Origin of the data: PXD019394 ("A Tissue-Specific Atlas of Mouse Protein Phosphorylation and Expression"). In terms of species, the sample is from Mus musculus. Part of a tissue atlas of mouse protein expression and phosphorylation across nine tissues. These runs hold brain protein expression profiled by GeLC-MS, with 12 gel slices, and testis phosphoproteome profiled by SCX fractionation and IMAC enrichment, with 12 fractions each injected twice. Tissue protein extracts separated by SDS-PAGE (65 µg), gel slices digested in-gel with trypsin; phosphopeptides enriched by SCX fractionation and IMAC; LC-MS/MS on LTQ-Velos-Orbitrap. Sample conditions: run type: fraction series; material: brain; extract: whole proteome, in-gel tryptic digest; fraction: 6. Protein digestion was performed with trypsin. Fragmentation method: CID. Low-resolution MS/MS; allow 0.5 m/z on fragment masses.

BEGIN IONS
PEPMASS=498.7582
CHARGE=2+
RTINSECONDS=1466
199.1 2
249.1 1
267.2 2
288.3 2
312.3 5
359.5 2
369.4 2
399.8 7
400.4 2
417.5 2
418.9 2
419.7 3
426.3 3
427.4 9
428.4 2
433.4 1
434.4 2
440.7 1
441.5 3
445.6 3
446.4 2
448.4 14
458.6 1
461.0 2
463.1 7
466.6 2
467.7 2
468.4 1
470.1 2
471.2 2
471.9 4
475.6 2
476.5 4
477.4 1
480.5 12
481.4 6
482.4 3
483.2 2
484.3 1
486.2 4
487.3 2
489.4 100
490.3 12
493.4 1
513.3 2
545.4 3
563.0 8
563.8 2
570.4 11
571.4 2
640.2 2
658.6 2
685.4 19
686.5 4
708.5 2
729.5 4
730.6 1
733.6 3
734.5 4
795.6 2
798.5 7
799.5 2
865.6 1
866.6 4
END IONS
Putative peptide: TPLN[+0.9840]GSGPPR [secure]
Modifications: deamidation on N4
Formula: C42H69N13O15
Share of listed intensity explained: 57%
Protein: Isoform 3 of Echinoderm microtubule-associated protein-like 2 (Eml2, Q7TNG5-3)
Protein positions: 134-143
Measured neutral mass: 995.502 Da
Fragment annotation: y3 369.4; y4 426.3; y5 513.3; y6 570.4; y7 685.4; y8 798.5; y8++ 399.8; y9++ 448.4; b3 312.3; b4 427.4; b6 571.4; prec-H2O++ 489.4; b4 isotope 428.4; y7 isotope 686.5; y8 isotope 799.5